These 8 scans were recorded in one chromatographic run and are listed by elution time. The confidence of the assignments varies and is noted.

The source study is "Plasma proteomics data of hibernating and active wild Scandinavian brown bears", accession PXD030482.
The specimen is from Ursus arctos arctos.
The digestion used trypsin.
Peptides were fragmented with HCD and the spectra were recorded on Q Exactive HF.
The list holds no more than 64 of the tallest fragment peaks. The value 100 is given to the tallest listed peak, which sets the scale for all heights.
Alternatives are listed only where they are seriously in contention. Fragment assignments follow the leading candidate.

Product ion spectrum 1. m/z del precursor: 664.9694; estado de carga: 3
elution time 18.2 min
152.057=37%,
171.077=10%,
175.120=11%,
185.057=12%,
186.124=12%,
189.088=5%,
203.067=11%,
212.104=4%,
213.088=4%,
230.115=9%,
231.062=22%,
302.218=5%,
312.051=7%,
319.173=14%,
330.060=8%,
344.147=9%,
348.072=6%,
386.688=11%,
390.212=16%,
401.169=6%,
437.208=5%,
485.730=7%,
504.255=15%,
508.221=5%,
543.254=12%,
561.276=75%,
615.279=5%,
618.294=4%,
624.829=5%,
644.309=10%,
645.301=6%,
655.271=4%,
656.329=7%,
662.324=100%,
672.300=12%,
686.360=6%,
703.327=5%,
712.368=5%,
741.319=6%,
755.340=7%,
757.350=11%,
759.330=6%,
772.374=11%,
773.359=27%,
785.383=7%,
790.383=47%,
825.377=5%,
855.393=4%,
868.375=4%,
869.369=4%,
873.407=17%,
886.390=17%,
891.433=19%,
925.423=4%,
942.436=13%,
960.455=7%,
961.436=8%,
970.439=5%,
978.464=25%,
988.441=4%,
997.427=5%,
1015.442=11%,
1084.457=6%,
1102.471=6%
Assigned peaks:
175.120 → y1+ +R
319.173 → y3+ +GS
390.212 → y4+ +A
504.255 → y5+ +N
561.276 → y6+ +G
662.324 → y7+ +T
790.383 → y8+ +Q
891.433 → y9+ +T
978.464 → y10+ +S
825.377 → y17++
231.062 → b2+ +DD
344.147 → b3+ +L
401.169 → b4+ +G
757.350 → b8+
886.390 → b9+ +E
1015.442 → b10+ +E
508.221 → b10++
1102.471 → b11+ +S
644.309 → y7-H2O+
645.301 → y7-NH3+
772.374 → y8-H2O+
773.359 → y8-NH3+
386.688 → y8-H2O++
960.455 → y10-H2O+
961.436 → y10-NH3+
868.375 → b9-H2O+
869.369 → b9-NH3+
997.427 → b10-H2O+
1084.457 → b11-H2O+
203.067 → a2+
171.077 → int. ST-H2O
186.124 → int. GK
189.088 → int. ST
212.104 → int. TQ-H2O
230.115 → int. TQ
Call: DDLGKGGNEESTQTGNAGSR (confidence 99%)

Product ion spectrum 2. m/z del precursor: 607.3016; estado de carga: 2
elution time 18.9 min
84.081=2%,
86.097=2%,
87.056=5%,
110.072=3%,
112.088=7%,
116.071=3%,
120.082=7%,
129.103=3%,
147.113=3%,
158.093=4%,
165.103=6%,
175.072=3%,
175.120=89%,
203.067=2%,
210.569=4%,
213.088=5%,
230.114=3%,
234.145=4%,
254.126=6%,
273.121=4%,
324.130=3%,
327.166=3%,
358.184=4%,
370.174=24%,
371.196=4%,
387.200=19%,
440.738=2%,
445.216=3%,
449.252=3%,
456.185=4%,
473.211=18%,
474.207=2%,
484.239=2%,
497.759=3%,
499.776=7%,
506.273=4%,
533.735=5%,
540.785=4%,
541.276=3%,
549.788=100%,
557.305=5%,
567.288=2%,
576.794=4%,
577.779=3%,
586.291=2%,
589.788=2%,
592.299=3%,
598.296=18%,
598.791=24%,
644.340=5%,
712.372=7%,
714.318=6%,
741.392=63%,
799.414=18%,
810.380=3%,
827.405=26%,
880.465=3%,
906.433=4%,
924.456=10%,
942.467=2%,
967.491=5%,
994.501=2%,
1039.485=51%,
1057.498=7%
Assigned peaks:
175.120 → y1+ +R
387.200 → y3+ +PD
557.305 → y5+ +GI
644.340 → y6+ +S
741.392 → y7+ +P
371.196 → y7++
449.252 → y8++ +R
506.273 → y9++ +N
549.788 → y10++ +S
203.067 → b2+ +DS
473.211 → b4+ +NR
714.318 → b7+ +PSG
827.405 → b8+ +I
924.456 → b9+ +P
1039.485 → b10+ +D
158.093 → y1-NH3+
273.121 → y2-NH3+
370.174 → y3-NH3+
880.465 → y8-NH3+
440.738 → y8-NH3++
994.501 → y9-NH3+
497.759 → y9-NH3++
540.785 → y10-H2O++
541.276 → y10-NH3++
456.185 → b4-NH3+
810.380 → b8-NH3+
175.072 → a2+
445.216 → a4+
799.414 → a8+
598.296 → precursor-H2O++
598.791 → precursor-NH3++
213.088 → int. PD
358.184 → int. SNR
86.097 → imm L/I
87.056 → imm N
112.088 → imm R-NH3
Call: DSNRPSGIPDR (confidence 99%)

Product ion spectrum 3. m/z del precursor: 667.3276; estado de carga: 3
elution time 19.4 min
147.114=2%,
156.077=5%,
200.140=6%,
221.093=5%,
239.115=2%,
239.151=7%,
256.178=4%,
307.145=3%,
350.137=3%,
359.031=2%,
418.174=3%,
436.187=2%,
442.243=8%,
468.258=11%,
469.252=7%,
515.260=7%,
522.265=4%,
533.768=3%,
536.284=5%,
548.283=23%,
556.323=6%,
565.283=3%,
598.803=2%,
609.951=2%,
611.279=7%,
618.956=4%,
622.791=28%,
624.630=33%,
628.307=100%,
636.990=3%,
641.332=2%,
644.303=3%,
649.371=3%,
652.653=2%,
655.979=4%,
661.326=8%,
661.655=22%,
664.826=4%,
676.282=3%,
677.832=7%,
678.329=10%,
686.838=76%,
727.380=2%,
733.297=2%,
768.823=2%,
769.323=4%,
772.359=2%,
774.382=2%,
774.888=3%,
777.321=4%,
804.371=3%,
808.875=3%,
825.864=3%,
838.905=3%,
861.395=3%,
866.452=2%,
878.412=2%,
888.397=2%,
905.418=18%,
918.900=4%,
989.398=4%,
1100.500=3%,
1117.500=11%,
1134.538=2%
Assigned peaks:
147.114 → y1+ +K
307.145 → y2+ +C(+57.02)
436.187 → y3+ +E
804.371 → y6+ +PRD
905.418 → y7+ +T
1117.500 → y9+ +PD
686.838 → y11++ +VR
808.875 → y13++ +ED
628.307 → b5+
727.380 → b6+ +V
442.243 → b7++ +R
548.283 → b9++ +PD
598.803 → b10++ +T
418.174 → y3-H2O+
888.397 → y7-NH3+
677.832 → y11-H2O++
678.329 → y11-NH3++
878.412 → y14-NH3++
611.279 → b5-NH3+
866.452 → b7-NH3+
774.382 → b13-NH3++
838.905 → b14-NH3++
200.140 → a2+
661.326 → precursor-H2O+++
661.655 → precursor-NH3+++
256.178 → int. VR
468.258 → int. DVRP
774.888 → b13-NH3++ isotope
Call: NLREDVRPDTPRDEC(+57.02)K (confidence 99%)

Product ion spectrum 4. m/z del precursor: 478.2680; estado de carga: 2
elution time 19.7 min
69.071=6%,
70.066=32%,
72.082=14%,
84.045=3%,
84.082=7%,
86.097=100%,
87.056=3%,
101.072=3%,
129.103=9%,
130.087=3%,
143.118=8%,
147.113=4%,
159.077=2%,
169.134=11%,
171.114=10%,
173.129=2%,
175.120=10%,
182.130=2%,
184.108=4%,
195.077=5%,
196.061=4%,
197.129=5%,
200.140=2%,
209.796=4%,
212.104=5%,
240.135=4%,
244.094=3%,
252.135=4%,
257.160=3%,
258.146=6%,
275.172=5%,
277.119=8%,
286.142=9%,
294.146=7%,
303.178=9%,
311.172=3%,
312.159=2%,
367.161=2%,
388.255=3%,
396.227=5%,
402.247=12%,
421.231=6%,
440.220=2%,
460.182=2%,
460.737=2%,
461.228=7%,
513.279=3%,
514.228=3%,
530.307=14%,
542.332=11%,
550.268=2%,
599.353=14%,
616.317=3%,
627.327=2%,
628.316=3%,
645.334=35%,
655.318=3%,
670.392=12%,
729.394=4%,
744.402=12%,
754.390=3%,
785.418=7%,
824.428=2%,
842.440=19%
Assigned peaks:
147.113 → y1+ +K
275.172 → y2+ +Q
388.255 → y3+ +L
542.332 → y5+ +PG
599.353 → y6+ +G
670.392 → y7+ +A
785.418 → y8+ +D
842.440 → y9+ +G
171.114 → b2+ +IG
286.142 → b3+ +D
129.103 → y1-H2O+
130.087 → y1-NH3+
257.160 → y2-H2O+
824.428 → y9-H2O+
550.268 → b7-H2O+
143.118 → a2+
258.146 → a3+
244.094 → int. GDA
396.227 → int. PGLQ
70.066 → imm P
84.045 → imm Q-NH3
84.082 → imm K-NH3
86.097 → imm L/I
101.072 → imm Q
Call: IGDAGPGLQK (confidence 99%)
Likely interfering peptide: NPVDQVQR [z=2] - y1+ 175.120, b2+ 212.104, y2+ 303.178, b3+ 311.172, y3+ 402.247, y4+ 530.307, y5+ 645.334, y6+ 744.402

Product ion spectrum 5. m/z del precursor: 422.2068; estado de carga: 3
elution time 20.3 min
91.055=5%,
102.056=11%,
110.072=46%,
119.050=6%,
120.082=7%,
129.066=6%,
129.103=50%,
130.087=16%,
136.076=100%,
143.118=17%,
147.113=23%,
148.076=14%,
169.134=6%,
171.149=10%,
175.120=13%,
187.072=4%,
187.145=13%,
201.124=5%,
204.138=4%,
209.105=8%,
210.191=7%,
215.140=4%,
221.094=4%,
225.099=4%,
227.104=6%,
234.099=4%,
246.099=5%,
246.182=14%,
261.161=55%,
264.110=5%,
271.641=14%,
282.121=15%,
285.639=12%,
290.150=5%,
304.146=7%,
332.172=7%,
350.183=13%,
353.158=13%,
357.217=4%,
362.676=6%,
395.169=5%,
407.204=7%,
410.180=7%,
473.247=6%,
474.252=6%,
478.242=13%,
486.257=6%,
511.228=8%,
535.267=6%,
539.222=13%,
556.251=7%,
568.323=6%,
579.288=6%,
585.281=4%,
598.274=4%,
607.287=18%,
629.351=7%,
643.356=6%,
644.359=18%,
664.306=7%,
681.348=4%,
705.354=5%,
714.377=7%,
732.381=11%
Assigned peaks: none
Call: unidentified

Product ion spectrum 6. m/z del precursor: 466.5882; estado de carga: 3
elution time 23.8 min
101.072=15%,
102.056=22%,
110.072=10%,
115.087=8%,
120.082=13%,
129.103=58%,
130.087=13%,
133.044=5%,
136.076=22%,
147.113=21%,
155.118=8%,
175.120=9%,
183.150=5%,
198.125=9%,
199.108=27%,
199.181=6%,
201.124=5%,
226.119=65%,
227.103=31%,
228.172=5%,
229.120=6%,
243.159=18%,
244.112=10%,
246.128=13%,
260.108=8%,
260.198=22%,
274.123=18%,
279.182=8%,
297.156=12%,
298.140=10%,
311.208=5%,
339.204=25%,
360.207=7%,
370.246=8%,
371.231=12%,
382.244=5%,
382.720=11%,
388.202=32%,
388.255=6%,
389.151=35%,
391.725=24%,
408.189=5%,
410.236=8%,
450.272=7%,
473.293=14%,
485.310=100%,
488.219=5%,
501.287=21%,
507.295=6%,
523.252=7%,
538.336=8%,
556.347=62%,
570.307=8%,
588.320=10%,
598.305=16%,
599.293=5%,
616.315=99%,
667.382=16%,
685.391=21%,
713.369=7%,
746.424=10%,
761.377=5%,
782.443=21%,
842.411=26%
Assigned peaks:
147.113 → y1+ +K
260.198 → y2+ +I
388.255 → y3+ +Q
485.310 → y4+ +P
243.159 → y4++
556.347 → y5+ +A
685.391 → y6+ +E
782.443 → y7+ +P
391.725 → y7++
228.172 → b2+ +KV
388.202 → b3+ +C(+57.02)
501.287 → b4+ +L
616.315 → b5+ +D
713.369 → b6+ +P
842.411 → b7+ +E
129.103 → y1-H2O+
130.087 → y1-NH3+
370.246 → y3-H2O+
371.231 → y3-NH3+
667.382 → y6-H2O+
382.720 → y7-H2O++
598.305 → b5-H2O+
599.293 → b5-NH3+
360.207 → a3+
473.293 → a4+
588.320 → a5+
198.125 → int. PQ-CO
199.108 → int. PE-CO
201.124 → int. LD-CO
226.119 → int. PQ
227.103 → int. PE
229.120 → int. LD
246.128 → int. C(+57.02)L-CO
260.108 → int. VC(+57.02)
274.123 → int. C(+57.02)L
297.156 → int. APQ
298.140 → int. PEA
339.204 → int. PQI
389.151 → int. C(+57.02)LD
488.219 → int. VC(+57.02)LD
523.252 → int. PEAPQ
101.072 → imm Q
102.056 → imm E
133.044 → imm C(cam)
Call: KVC(+57.02)LDPEAPQIK (confidence 99%)

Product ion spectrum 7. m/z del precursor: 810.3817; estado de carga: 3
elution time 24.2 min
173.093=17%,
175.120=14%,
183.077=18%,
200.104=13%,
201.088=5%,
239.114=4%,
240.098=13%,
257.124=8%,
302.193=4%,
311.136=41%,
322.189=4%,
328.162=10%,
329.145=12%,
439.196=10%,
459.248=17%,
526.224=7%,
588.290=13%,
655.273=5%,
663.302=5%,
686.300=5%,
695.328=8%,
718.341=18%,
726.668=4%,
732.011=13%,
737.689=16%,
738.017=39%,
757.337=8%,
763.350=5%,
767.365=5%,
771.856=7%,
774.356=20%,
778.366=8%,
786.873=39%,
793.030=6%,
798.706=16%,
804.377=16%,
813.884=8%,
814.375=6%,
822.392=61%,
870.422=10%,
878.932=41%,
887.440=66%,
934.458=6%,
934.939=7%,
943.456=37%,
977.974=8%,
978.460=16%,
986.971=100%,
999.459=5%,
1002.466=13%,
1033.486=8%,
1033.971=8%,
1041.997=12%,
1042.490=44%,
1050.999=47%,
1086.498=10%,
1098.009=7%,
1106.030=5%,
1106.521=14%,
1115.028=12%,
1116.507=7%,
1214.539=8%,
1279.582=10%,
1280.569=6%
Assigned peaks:
175.120 → y1+ +R
322.189 → y2+ +F
459.248 → y3+ +H
588.290 → y4+ +E
774.356 → y6+ +GE
887.440 → y7+ +L
1002.466 → y8+ +D
1116.507 → y9+ +N
1279.582 → y10+ +Y
718.341 → y11++ +R
786.873 → y12++ +H
822.392 → y13++ +A
878.932 → y14++ +I
943.456 → y15++ +E
986.971 → y16++ +S
1050.999 → y17++ +Q
1115.028 → y18++ +Q
767.365 → y19+++ +A
201.088 → b2+ +EA
329.145 → b3+ +Q
771.856 → b13++
870.422 → y7-NH3+
813.884 → y13-NH3++
934.939 → y15-NH3++
978.460 → y16-NH3++
1041.997 → y17-H2O++
1042.490 → y17-NH3++
1106.030 → y18-H2O++
1106.521 → y18-NH3++
183.077 → b2-H2O+
311.136 → b3-H2O+
439.196 → b4-H2O+
526.224 → b5-H2O+
655.273 → b6-H2O+
173.093 → a2+
804.377 → precursor-H2O+++
200.104 → int. AQ
257.124 → int. QQ
328.162 → int. AQQ
Call: EAQQSEIAHRYNDLGEEHFR (confidence 99%)

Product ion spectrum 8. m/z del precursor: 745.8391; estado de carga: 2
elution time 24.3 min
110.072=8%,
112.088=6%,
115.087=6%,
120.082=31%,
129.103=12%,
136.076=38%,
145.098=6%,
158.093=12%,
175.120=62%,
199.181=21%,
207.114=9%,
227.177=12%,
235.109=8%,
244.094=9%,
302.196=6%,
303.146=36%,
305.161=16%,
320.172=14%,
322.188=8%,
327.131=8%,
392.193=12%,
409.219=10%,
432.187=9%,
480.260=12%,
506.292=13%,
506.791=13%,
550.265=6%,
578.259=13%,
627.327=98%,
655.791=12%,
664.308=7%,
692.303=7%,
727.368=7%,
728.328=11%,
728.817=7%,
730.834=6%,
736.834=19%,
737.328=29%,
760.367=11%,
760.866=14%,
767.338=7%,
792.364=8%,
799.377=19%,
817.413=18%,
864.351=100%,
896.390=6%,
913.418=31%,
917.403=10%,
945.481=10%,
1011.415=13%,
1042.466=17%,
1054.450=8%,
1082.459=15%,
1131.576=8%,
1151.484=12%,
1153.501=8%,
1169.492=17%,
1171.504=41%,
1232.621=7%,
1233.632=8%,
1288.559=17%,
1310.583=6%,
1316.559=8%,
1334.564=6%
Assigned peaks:
175.120 → y1+ +R
322.188 → y2+ +F
409.219 → y3+ +S
480.260 → y4+ +A
627.327 → y5+ +F
799.377 → y7+ +GD
913.418 → y8+ +N
1042.466 → y9+ +E
1171.504 → y10+ +E
664.308 → y11++ +R
320.172 → b2+ +YR
578.259 → b4+ +EE
692.303 → b5+ +N
864.351 → b7+ +GD
1011.415 → b8+ +F
1082.459 → b9+ +A
1169.492 → b10+ +S
1316.559 → b11+ +F
158.093 → y1-NH3+
305.161 → y2-NH3+
392.193 → y3-NH3+
896.390 → y8-NH3+
1153.501 → y10-H2O+
1310.583 → y11-NH3+
655.791 → y11-NH3++
303.146 → b2-NH3+
432.187 → b3-NH3+
1151.484 → b10-H2O+
550.265 → a4+
1288.559 → a11+
736.834 → precursor-H2O++
737.328 → precursor-NH3++
207.114 → int. SF-CO
235.109 → int. SF
244.094 → int. EN
112.088 → imm R-NH3
120.082 → imm F
136.076 → imm Y
Call: YREENGDFASFR (confidence 99%)